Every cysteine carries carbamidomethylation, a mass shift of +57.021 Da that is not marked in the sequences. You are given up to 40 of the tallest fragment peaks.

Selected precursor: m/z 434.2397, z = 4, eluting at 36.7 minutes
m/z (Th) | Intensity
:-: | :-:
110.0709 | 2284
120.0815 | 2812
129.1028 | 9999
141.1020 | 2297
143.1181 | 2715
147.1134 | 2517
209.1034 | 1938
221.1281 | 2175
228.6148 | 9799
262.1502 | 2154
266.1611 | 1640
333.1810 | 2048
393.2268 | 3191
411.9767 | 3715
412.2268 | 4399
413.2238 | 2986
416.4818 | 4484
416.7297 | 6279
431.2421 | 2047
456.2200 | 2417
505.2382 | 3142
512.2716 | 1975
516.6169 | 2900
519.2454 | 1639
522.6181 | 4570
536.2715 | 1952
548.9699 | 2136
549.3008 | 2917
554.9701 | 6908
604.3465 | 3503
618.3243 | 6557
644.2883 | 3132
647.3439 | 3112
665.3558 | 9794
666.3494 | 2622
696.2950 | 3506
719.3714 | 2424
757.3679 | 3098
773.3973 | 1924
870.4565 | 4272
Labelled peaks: 110.0709 (immonium H), 120.0815 (immonium F), 129.1028 (y1-H2O+), 141.1020 (a2+), 147.1134 (y1+), 266.1611 (y2-H2O+), 333.1810 (y5++), 416.4818 (y14++++), 416.7297 (y14++++ M+1), 431.2421 (y3+), 456.2200 (int. PSRN[Deamidated]), 519.2454 (int. PHFH), 522.6181 (y13+++), 554.9701 (y14+++), 604.3465 (y10++), 644.2883 (int. PSRN[Deamidated]GM), 665.3558 (y5+)
Proposed sequence: APSRN[Deamidated]GMILKPHFHK - 80% or APSR[Deamidated]NGMILKPHFHK - 10%
The peaks do not settle the modification site.
From protein: Large ribosomal subunit protein eL13 (Rpl13, P47963)
Residues: 2-16
Protein's organism: Mus musculus
Neutral mass: 1732.930 Da

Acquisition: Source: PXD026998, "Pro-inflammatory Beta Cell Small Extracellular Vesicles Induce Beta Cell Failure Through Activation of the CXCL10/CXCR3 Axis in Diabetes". Biological source: Mus musculus. Sample conditions: strain: MIN6; material: small extracellular vesicles from beta cells; treatment: pro-inflammatory cytokines. The peptides come from proteins digested with trypsin. These are HCD spectra acquired on Orbitrap Fusion Lumos.